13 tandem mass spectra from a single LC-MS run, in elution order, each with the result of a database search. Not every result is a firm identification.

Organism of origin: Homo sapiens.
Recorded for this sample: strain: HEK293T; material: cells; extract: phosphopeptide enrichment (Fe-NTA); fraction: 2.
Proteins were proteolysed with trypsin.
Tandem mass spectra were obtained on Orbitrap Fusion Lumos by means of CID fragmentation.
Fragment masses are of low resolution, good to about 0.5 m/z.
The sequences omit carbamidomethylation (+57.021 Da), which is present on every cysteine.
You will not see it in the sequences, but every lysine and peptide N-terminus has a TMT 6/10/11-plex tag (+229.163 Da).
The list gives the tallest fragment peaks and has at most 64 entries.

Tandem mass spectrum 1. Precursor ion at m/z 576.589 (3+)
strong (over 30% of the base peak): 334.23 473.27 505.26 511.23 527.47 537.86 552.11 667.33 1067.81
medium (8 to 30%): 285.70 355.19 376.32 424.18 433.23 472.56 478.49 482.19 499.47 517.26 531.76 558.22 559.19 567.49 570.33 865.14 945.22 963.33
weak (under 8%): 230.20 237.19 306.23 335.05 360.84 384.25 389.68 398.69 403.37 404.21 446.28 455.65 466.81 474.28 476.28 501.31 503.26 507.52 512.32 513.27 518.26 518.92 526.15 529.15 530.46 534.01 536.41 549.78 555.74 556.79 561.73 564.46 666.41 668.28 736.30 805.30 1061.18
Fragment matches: y1 at 376.32, y2 at 473.27, y3 at 570.33, y3++ at 285.70, y4 at 667.33, y4++ at 334.23, y9++ at 666.41, b4++ at 404.21, b6 at 1061.18, b4-H3PO4++ at 355.19, b5-H3PO4++ at 398.69, b6-H3PO4 at 963.33, b6-H3PO4++ at 482.19, y2 isotope at 474.28, y4 isotope at 668.28
Putative IDs:
1) S(ph)RS(ph)SSS(ph)PPPK (weak)
2) S(ph)RSS(ph)SS(ph)PPPK (weak)
3) SRS(ph)S(ph)SS(ph)PPPK (very weak)
Neutral mass: 1726.745 Da

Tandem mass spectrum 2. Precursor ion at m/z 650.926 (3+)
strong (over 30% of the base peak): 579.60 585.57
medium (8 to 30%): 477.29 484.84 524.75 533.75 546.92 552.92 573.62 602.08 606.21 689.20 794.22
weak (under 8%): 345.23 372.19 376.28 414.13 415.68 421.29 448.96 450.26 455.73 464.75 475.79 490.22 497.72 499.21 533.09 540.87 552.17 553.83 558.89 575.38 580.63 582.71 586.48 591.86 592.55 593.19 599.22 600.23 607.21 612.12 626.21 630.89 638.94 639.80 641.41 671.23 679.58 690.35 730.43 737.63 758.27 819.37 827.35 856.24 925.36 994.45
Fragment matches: y1 at 376.28, y2 at 477.29, y4++ at 345.23, b6++ at 464.75, b10++ at 737.63, y7-H2O++ at 546.92, b5-H3PO4++ at 372.19, b6-H3PO4++ at 415.68, b7-H3PO4++ at 499.21, b8-H3PO4++ at 582.71, y4 or b10-H3PO4++ at 689.20
Putative IDs:
1) YSHS(ph)GSS(ph)S(ph)PDTK (weak)
2) YS(ph)HSGSS(ph)S(ph)PDTK (very weak)
3) YSHS(ph)GS(ph)SS(ph)PDTK (very weak)
4) YS(ph)HSGS(ph)SS(ph)PDTK (very weak)
Neutral mass: 1949.756 Da

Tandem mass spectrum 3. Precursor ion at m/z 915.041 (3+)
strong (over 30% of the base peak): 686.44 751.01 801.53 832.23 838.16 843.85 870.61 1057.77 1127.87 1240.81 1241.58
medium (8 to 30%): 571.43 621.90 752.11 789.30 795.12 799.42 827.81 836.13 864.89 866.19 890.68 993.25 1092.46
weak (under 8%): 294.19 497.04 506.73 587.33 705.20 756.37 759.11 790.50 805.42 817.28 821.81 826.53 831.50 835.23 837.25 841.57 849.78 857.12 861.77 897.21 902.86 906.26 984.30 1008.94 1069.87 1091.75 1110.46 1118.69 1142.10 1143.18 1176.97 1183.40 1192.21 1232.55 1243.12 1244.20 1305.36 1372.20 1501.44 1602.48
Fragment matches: nothing assigned
Putative IDs: unassigned
Neutral mass: 2742.101 Da

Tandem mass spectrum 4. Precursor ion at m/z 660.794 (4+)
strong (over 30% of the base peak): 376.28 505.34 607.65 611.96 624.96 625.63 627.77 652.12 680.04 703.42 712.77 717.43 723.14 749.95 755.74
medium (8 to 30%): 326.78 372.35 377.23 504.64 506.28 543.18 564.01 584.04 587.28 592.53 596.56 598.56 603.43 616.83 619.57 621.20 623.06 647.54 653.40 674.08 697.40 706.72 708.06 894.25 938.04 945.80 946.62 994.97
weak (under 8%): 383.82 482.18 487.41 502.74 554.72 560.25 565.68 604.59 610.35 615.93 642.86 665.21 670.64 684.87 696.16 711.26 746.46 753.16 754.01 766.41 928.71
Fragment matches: y1 at 376.28, y2 at 505.34, y3 at 652.12, y3++ at 326.78, y4 at 766.41, y4++ at 383.82, b2++ at 372.35, b4++ at 504.64, b7++ at 696.16, b10++ at 894.25, b11++ at 938.04, b12++ at 994.97, b13+++ at 712.77, b14+++ at 755.74, y2-H2O at 487.41, b14-H3PO4+++ at 723.14, y8++ or b11+++ at 625.63, y1 isotope at 377.23, y2 isotope at 506.28
Putative IDs:
1) RKPS(ph)TS(ph)DDS(ph)DSNFEK (very weak)
2) RKPST(ph)S(ph)DDS(ph)DSNFEK (very weak)
3) RKPS(ph)TSDDS(ph)DS(ph)NFEK (very weak)
4) RKPST(ph)SDDS(ph)DS(ph)NFEK (very weak)
Neutral mass: 2639.147 Da

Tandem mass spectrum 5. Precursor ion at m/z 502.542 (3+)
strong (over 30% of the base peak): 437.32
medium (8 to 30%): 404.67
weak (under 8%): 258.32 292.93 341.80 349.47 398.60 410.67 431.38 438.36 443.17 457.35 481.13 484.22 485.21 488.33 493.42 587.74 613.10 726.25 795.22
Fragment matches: y4++ at 258.32, y5++ at 341.80, y5-H3PO4++ at 292.93, y6-H3PO4++ at 349.47, b4-H3PO4 at 726.25
Putative IDs:
1) S(ph)FS(ph)IS(ph)PSRR (moderate)
Neutral mass: 1504.604 Da

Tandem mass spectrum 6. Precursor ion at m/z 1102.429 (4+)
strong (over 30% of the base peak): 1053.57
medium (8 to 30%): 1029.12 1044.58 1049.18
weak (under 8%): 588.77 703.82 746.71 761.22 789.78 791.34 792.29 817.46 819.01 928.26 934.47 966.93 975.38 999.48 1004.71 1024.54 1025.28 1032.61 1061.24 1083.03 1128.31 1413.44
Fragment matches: y10++ at 703.82, y15+++ at 746.71, y7-NH3 at 1044.58, y17-H3PO4+++ at 817.46
Putative IDs:
1) ALEQQEAES(ph)DS(ph)S(ph)DT(ph)EEKDDDDDDEEDVGKR (moderate)
Neutral mass: 4405.687 Da

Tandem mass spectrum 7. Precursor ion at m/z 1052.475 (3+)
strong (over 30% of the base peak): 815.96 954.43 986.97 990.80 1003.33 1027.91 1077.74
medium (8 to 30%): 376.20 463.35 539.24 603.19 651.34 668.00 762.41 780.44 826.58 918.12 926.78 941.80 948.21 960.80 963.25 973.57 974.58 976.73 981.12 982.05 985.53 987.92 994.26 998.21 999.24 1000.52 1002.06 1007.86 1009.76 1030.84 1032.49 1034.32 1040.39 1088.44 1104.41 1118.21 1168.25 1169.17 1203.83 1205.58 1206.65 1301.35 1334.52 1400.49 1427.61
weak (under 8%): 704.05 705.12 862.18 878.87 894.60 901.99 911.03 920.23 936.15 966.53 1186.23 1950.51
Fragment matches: y1 at 376.20, y2 at 463.35, y4 at 651.34, y5 at 780.44, y8 at 1077.74, y8++ at 539.24, y9 at 1205.58, y10 at 1334.52, y10++ at 668.00, y13++ at 815.96, y16++ at 985.53, y20++ at 1186.23, b7 at 1000.52, b10 at 1301.35, b17++ at 1040.39, y5-H2O at 762.41, y15-H3PO4++ at 878.87, b12-H3PO4 at 1427.61, b15-H3PO4++ at 862.18, b16-H3PO4++ at 926.78, b17-H3PO4++ at 990.80, b17-H2O++ at 1030.84, b18++ or b9-H3PO4 at 1088.44, y9 isotope at 1206.65
Putative IDs:
1) DTSAT(ph)SQSVN(deam)GS(ph)PQAEQPSLESTSK (moderate)
Neutral mass: 3154.403 Da

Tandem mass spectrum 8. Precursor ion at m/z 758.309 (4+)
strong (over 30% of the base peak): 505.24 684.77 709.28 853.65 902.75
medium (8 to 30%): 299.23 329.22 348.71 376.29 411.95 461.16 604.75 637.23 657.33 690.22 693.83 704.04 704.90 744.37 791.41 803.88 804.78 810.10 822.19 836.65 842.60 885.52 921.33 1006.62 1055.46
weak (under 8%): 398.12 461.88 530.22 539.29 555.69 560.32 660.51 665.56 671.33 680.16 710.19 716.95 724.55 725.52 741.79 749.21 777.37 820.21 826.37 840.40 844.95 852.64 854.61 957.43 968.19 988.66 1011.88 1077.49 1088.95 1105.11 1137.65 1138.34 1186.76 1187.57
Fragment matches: y1 at 376.29, y2 at 505.24, y12++ at 902.75, y14++ at 1011.88, y15++ at 1055.46, y15+++ at 704.04, y16++ at 1105.11, b6 at 822.19, b7 at 921.33, b7++ at 461.16, b13++ at 804.78, b14++ at 840.40, y15-H3PO4++ at 1006.62, b9-H2O at 1077.49, b14-H3PO4++ at 791.41
Putative IDs:
1) SAAS(ph)PVVSSMPERASES(ph)S(ph)S(ph)EEK (very weak)
2) SAAS(ph)PVVSSMPERAS(ph)ES(ph)SS(ph)EEK (very weak)
3) SAAS(ph)PVVSSMPERAS(ph)ESS(ph)S(ph)EEK (very weak)
4) SAAS(ph)PVVSSMPERAS(ph)ES(ph)S(ph)SEEK (very weak)
Neutral mass: 3029.207 Da

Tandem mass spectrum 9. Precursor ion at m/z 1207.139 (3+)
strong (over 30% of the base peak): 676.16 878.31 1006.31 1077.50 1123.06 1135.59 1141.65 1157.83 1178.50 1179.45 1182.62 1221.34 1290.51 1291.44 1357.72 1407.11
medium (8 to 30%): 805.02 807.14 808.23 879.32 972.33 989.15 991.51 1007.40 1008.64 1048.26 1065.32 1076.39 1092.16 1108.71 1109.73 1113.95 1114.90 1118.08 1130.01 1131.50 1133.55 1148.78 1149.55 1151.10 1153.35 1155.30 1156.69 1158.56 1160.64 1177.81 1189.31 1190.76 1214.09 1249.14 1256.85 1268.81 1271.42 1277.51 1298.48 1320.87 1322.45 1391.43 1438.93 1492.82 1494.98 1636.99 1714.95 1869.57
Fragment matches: y7 at 807.14, y8 at 878.31, y9 at 1006.31, y10 at 1077.50, y21++ at 1221.34, b7 at 1048.26, b9 at 1290.51, b17++ at 1131.50, b19++ at 1271.42, b26++ at 1636.99, b16-H2O++ at 1065.32, y6 or b4 at 676.16, b22-H3PO4++ or y12 at 1357.72, y7 isotope at 808.23, y8 isotope at 879.32, y9 isotope at 1007.40, b9 isotope at 1291.44
Putative IDs:
1) ADMEENEEISSDEEET(ph)NVT(ph)AQAMQSNN(deam)GR selected as M+1 (very weak)
2) ADMEENEEISSDEEET(ph)NVT(ph)AQAMQSN(deam)NGR selected as M+1 (very weak)
Neutral mass: 3618.395 Da (M+1 peak)

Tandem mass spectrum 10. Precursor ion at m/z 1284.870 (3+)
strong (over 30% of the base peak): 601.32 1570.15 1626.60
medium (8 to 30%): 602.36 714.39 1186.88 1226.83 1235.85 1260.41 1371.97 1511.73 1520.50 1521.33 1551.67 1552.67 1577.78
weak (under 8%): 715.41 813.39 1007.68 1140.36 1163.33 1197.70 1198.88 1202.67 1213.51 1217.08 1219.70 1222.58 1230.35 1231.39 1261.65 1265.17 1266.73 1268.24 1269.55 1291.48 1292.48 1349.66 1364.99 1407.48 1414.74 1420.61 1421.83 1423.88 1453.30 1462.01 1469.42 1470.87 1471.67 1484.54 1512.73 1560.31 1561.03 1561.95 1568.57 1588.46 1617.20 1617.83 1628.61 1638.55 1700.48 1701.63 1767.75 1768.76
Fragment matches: y3 at 601.32, y4 at 714.39, y25++ at 1568.57, b9 at 1291.48, b10 at 1420.61, b11 at 1551.67, b12 at 1638.55, b13 at 1767.75, b19++ at 1269.55, b26++ at 1626.60, b19-H2O++ at 1260.41, b25-H3PO4++ or b24++ at 1520.50, y3 isotope at 602.36, y4 isotope at 715.41, b11 isotope at 1552.67, b13 isotope at 1768.76
Putative IDs:
1) EVEEDSEDEEMSEDEEDDS(ph)SGEEVVIPQK selected as M+1 (weak)
2) EVEEDSEDEEMSEDEEDDSS(ph)GEEVVIPQK selected as M+1 (very weak)
3) EVEEDSEDEEMS(ph)EDEEDDSSGEEVVIPQK selected as M+1 (very weak)
Neutral mass: 3851.588 Da (M+1 peak)

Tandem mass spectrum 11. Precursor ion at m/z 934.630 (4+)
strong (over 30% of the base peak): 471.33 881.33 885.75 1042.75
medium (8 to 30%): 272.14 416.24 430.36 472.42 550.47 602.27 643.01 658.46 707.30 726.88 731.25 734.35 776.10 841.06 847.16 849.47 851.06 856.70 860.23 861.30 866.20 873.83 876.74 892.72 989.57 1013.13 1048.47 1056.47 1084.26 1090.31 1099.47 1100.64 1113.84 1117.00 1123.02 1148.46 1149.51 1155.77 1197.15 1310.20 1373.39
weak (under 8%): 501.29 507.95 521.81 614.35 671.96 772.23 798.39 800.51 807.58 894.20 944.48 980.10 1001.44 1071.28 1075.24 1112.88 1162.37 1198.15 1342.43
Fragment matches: y2 at 272.14, y4 at 430.36, y6 at 602.27, y7 at 731.25, y8 at 860.23, y9 at 989.57, y12 at 1342.43, y12++ at 671.96, y13++ at 707.30, y15++ at 807.58, y19++ at 1084.26, b2 at 471.33, b7 at 1042.75, b7++ at 521.81, b8 at 1099.47, b19++ at 1162.37, y13-H3PO4++ at 658.46, b5-H3PO4 at 734.35, b7-H3PO4 at 944.48, b8-H3PO4 at 1001.44, b10-H3PO4++ at 614.35, b14-H3PO4++ at 800.51, b17-H3PO4++ at 1013.13, b18-H3PO4++ at 1048.47, b19-H3PO4++ at 1112.88, b20-H3PO4++ at 1148.46, b2 isotope at 472.42, y8 isotope at 861.30, b8 isotope at 1100.64
Putative IDs:
1) LQPPS(ph)PLGPEGSVEES(ph)EAEAS(ph)GEEEEGDGTPR (moderate)
2) LQPPS(ph)PLGPEGS(ph)VEESEAEAS(ph)GEEEEGDGTPR (very weak)
Neutral mass: 3734.491 Da

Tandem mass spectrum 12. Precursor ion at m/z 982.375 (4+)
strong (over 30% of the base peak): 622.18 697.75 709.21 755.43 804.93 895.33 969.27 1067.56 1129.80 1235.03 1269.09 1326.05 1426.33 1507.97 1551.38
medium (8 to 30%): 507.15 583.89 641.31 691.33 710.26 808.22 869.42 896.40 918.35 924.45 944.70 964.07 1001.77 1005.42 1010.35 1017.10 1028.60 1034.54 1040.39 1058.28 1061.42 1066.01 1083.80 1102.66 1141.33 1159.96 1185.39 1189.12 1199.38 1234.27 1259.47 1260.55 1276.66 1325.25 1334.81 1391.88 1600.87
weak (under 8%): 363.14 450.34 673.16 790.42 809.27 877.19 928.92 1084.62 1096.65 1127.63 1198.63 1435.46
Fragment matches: y3 at 363.14, y5 at 507.15, y6 at 622.18, y7 at 709.21, y8 at 808.22, y9 at 895.33, y10 at 1058.28, y12 at 1259.47, y21++ at 1159.96, b7++ at 583.89, b8++ at 641.31, b9++ at 697.75, b10++ at 755.43, b11++ at 804.93, b12++ at 869.42, b14++ at 1010.35, b15++ at 1083.80, b16++ at 1141.33, b17++ at 1199.38, b18++ at 1234.27, b20++ at 1334.81, b21++ at 1391.88, b22++ at 1435.46, y8-H2O at 790.42, y9-H2O at 877.19, y10-H2O at 1040.39, b18-H3PO4++ at 1185.39, b19-H2O++ at 1269.09, b23-H2O++ or b23-NH3++ at 1507.97, y7 isotope at 710.26, y8 isotope at 809.27, y9 isotope at 896.40, y12 isotope at 1260.55
Putative IDs:
1) RS(ph)S(ph)SEDDDLDVES(ph)DFDDASINSYSVSDGSTSR (very weak)
2) RSS(ph)S(ph)EDDDLDVES(ph)DFDDASINSYSVSDGSTSR (very weak)
3) RS(ph)SS(ph)EDDDLDVES(ph)DFDDASINSYSVSDGSTSR (very weak)
Neutral mass: 3925.471 Da

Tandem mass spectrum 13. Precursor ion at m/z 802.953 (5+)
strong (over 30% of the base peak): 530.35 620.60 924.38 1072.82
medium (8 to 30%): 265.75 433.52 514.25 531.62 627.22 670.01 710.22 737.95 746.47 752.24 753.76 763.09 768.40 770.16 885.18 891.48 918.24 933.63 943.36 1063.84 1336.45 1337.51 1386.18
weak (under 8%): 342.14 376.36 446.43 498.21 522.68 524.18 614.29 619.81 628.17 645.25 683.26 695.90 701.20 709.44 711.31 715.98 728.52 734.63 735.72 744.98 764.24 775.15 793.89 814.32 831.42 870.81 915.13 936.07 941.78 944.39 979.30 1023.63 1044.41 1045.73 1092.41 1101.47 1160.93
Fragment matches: y1 at 376.36, y2 at 433.52, y3 at 530.35, y3++ at 265.75, y4 at 645.25, y6 at 831.42, y8++ at 514.25, y10++ at 620.60, y11++ at 670.01, y12++ at 763.09, y14++ at 885.18, y15++ at 933.63, b2 at 446.43, b4 at 614.29, b5 at 701.20, b7 at 943.36, b8 at 1044.41, b9 at 1101.47, b16++ at 979.30, b18++ at 1072.82, y4-H2O at 627.22, b5-H2O at 683.26, b18-H3PO4++ at 1023.63, b22++ or b23-H3PO4++ at 1336.45, y4-H2O isotope at 628.17, b7 isotope at 944.39
Putative IDs:
1) TDPASLETGQDS(ph)EDDSGEPEDWVPDPVDADPGK selected as M+2 (weak)
2) TDPASLETGQDSEDDS(ph)GEPEDWVPDPVDADPGK selected as M+2 (very weak)
Neutral mass: 4009.729 Da (M+2 peak)